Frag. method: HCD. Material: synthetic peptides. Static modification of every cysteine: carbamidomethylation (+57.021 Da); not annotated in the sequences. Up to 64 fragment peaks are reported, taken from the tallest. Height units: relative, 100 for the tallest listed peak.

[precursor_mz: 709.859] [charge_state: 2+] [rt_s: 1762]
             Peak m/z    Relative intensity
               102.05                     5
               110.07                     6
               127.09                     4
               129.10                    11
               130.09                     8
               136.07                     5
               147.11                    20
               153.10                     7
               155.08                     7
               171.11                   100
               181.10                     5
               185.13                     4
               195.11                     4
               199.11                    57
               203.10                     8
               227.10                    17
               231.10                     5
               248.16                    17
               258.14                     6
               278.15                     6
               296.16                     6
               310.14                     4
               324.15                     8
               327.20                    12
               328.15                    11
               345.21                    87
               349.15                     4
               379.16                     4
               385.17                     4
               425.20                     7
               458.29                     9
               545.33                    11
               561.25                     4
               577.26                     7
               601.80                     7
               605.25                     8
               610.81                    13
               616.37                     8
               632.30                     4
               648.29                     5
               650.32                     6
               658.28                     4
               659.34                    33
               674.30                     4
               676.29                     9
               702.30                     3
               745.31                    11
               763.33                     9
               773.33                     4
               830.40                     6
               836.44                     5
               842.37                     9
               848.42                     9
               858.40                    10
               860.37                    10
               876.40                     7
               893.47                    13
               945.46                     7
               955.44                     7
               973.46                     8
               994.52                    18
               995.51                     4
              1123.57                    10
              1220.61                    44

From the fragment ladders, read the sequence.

In neutral form, the 2+ precursor at m/z 709.859 has a mass of 1417.703 Da.

y series read C-terminus first; origin at water plus a proton (19.018):
y1 147.11: +128.09 = K
y2 248.16: +101.05 = T
y3 345.21: +97.05 = P
y4 458.29: +113.08 = L/I
y5 545.33: +87.04 = S
y6 616.37: +71.04 = A
y(n) 893.47: +277.10 = maybe N + Y; order not shown
y(n) 994.52: +101.05 = T
y(n) 1123.57: +129.05 = E
y(n) 1220.61: +97.04 = P
Final y -> MH+: 198.10 = maybe P + T; order not shown

We read the b series from the N-terminus, starting from a proton (1.007):
b2 199.11: +198.10 = maybe P + T; order not shown
b3 296.16: +97.05 = P
b4 425.20: +129.04 = E

Reading, N- to C-terminus: <gap 198.10>PET<gap 277.10>ASLPTK (unresolved stretches are given as masses). Mass does not tell L from I, so L stands for either.

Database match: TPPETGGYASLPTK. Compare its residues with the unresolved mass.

198.10 = TP (calculated 198.100)
277.10 = GGY (calculated 277.106)
The whole peptide comes to 1417.709 Da, against 1417.703 measured.

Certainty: 99%
Peak labels: 147.11: y1, 248.16: y2, 345.21: y3, 458.29: y4, 545.33: y5, 616.37: y6, 893.47: y9, 994.52: y10, 1123.57: y11, 1220.61: y12, 610.81: y12²⁺, 659.34: y13²⁺, 199.11: b2, 296.16: b3, 425.20: b4, 129.10: y1-H2O, 130.09: y1-NH3, 327.20: y3-H2O, 601.80: y12-H2O²⁺, 650.32: y13-H2O²⁺, 181.10: b2-H2O, 278.15: b3-H2O, 171.11: a2, 195.11: internal PP, 203.10: internal ET-CO, 227.10: internal PE, 231.10: internal ET, 310.14: internal PET-H2O, 324.15: internal PPE, 328.15: internal PET, 349.15: internal GGYA, 379.16: internal TGGY, 385.17: internal PETG, 605.25: internal PETGGY, 102.05: Imm-E, 136.07: Imm-Y